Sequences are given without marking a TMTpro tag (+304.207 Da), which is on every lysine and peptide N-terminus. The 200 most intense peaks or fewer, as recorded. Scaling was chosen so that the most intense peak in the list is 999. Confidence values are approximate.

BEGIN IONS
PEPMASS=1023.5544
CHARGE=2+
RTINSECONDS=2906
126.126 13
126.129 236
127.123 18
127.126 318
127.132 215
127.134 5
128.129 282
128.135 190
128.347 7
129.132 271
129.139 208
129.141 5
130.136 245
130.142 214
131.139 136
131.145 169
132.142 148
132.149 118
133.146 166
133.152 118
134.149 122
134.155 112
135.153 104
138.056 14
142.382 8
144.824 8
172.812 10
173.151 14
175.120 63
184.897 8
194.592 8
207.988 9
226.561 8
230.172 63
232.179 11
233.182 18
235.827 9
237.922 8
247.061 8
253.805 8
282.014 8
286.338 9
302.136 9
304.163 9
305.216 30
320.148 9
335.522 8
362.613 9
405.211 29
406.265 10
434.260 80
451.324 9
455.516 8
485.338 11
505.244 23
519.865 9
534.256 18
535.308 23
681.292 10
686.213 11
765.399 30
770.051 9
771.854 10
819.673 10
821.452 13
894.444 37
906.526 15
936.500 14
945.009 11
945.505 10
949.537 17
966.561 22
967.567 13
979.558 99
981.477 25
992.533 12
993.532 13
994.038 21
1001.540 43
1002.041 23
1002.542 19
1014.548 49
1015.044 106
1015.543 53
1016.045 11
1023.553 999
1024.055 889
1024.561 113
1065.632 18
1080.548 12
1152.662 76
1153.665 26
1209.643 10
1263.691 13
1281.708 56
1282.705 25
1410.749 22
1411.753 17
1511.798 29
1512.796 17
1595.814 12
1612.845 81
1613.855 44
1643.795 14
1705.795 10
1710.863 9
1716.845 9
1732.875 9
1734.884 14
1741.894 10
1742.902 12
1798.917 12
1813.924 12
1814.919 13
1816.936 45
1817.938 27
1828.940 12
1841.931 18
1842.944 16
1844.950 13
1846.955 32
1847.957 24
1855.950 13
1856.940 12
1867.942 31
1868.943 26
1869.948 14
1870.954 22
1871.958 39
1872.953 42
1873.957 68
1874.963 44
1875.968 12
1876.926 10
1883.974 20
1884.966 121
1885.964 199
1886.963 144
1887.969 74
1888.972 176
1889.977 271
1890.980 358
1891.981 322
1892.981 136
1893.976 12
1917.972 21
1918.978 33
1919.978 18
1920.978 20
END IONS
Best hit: ETTEESVKETER (near certain, 99%)
Modified residues: only the fixed ones | Molecular formula: C73[13C]14H146N18[15N]4O33 | Theoretical neutral mass: 2045.0774 Da | Bond coverage: 11 of 11 | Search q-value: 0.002
Peaks accounted for: 1023.553: p++ | 1024.055: p++ 13C | 127.126: reporter | 128.129: reporter | 129.132: reporter | 130.136: reporter | 126.129: reporter | 127.132: reporter | 130.142: reporter | 129.139: reporter | 128.135: reporter | 131.145: reporter | 133.146: reporter | 132.142: reporter | 131.139: reporter | 134.149: reporter | 133.152: reporter | 132.149: reporter | 1024.561: p++ 13C2 | 134.155: reporter | 1015.044: p-NH3++ | 135.153: reporter | 1612.845: y11+ | 434.260: b1+ | 1152.662: y7+ | 175.120: y1+ | 1281.708: y8+ | 1015.543: p-NH3++ 13C | 1014.548: p-H2O++ | 1613.855: y11+ 13C | 894.444: b5+ | 305.216: cleaved tag | 765.399: b4+ | 405.211: y3+ | 1511.798: y10+ | 1153.665: y7+ 13C | 981.477: b6+ | 1282.705: y8+ 13C | 535.308: b2+ | 966.561: y5+ | 1410.749: y9+ | 127.123: reporter | 534.256: y4+ | 1065.632: y6+ | 1512.796: y10+ 13C | 1411.753: y9+ 13C | 949.537: y5-NH3+ | 936.500: b11++ | 126.126: reporter | 821.452: b9++ | 1263.691: y8-H2O+ | 967.567: y5+ 13C | 1595.814: y11-NH3+ | 1080.548: b7+ | 1016.045: p-NH3++ 13C2 | 406.265: a1+ | 304.163: y2+ | 129.141: reporter | 127.134: reporter

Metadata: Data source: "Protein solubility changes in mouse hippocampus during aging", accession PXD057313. Source organism: Mus musculus. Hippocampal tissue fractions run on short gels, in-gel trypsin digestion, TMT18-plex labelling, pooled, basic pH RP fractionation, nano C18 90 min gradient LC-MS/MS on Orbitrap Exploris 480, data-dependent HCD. Peptides were generated by digestion with trypsin. Instrument = Orbitrap Exploris 480; fragmentation = HCD.